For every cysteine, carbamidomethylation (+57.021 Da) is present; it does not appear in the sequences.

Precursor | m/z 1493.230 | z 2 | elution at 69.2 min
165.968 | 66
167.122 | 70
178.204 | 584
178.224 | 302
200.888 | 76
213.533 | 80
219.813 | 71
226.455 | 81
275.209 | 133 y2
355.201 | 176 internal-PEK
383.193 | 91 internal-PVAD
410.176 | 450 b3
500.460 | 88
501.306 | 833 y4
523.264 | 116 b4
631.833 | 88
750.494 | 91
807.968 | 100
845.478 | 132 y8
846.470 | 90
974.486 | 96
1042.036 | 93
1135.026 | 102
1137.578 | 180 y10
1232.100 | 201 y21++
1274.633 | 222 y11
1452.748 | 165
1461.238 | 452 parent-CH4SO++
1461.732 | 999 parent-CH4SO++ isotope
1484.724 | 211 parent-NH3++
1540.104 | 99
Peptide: YVM[Oxidation]LPVADQYNCIKHYEGSTVPEKK, probability 90%
Mods: oxidation on M3
Elemental formula: C133H205N33O41S2
Calculated monoisotopic mass: 2984.4412 Da
Precursor neutral mass: 2984.445 Da
Stretches of unproven order: Y1-M3, P5-K14, Y16-E17, G18-V21, P22-E23

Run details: The sample was prepared from Macaca mulatta. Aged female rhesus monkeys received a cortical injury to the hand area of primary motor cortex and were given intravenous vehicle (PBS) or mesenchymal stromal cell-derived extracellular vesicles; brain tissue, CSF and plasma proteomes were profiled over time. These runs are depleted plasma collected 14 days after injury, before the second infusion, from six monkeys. Conditions of this sample: material: depleted plasma; health: cortical injury of primary motor cortex; time: 14 days after injury (before second infusion). The proteins were cleaved with trypsin. How were the spectra acquired? On Orbitrap Fusion Lumos, using HCD.